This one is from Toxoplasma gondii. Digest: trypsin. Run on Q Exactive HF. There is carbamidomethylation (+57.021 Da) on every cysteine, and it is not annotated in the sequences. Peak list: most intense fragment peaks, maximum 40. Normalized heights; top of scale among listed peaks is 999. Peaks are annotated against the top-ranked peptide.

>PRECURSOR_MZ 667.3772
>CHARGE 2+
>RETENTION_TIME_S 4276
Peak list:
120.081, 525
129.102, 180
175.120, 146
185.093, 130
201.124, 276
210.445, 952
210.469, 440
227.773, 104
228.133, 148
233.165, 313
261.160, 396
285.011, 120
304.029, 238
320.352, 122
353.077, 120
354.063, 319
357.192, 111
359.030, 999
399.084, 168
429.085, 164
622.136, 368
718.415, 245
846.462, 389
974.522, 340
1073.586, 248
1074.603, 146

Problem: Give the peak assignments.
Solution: 175.120: y1; 718.415: y6; 846.462: y7; 974.522: y8; 1073.586: y9; 261.160: b2; 233.165: a2; 120.081: F immonium

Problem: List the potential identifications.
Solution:
1) FLVQQLETSLR (confidence 0.99)

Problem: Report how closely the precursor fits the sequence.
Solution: Theory gives m/z 667.3774; the error is then -0.2 ppm.

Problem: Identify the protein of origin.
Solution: Peptidase M16 inactive domain-containing protein (TGME49_214490, S8EZF6), residues 903 to 913.

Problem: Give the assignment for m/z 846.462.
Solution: m/z 846.462 corresponds to y7, i.e. the last 7 residues (QLETSLR), charge 1+.